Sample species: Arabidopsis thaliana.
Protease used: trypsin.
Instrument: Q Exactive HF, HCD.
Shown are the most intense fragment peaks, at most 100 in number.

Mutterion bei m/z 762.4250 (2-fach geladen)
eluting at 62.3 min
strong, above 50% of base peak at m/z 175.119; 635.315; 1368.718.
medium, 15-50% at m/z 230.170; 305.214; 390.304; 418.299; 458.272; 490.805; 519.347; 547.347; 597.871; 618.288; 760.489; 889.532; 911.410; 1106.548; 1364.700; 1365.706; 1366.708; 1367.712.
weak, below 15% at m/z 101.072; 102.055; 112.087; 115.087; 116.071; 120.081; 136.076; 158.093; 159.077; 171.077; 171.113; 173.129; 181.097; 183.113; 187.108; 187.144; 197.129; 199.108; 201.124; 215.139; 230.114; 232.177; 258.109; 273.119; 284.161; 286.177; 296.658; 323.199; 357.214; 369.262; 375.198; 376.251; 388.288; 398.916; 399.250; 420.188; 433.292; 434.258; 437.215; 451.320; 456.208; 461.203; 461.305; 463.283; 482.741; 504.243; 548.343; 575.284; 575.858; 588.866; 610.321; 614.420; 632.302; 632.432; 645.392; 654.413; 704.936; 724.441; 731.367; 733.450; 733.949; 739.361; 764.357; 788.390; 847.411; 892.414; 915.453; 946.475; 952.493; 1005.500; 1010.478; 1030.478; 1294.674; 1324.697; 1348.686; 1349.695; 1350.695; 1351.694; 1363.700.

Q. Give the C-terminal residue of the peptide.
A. R = arginine.

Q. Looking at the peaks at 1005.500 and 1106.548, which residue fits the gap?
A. For a gap of 101.048, the match is threonine (T), with residue mass 101.048.

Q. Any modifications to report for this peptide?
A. Yes, the following: a TMTpro tag on the N-terminus.

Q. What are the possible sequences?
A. (tmtpro)-LTIQEPTFDR
Confidence: almost certain, 99%

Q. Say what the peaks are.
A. {"imm. Q": 101.072, "imm. E": 102.055, "imm. R-NH3": 112.087, "imm. F": 120.081, "y1-NH3": 158.093, "y1": 175.119, "y2-NH3": 273.119, "intact tag": 305.214, "a1": 390.304, "b1": 418.299, "y3-NH3": 420.188, "y3": 437.215, "int(QEPT)": 456.208, "int(PTFD)": 461.203, "b2": 519.347, "b3-H2O": 614.420, "y5-NH3": 618.288, "b3": 632.432, "y5": 635.315, "b4": 760.489, "y6": 764.357, "b5": 889.532, "y7": 892.414, "y8": 1005.500, "y9": 1106.548}

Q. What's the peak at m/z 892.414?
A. m/z 892.414, ion y7, the last 7 residues (QEPTFDR), charge 1+.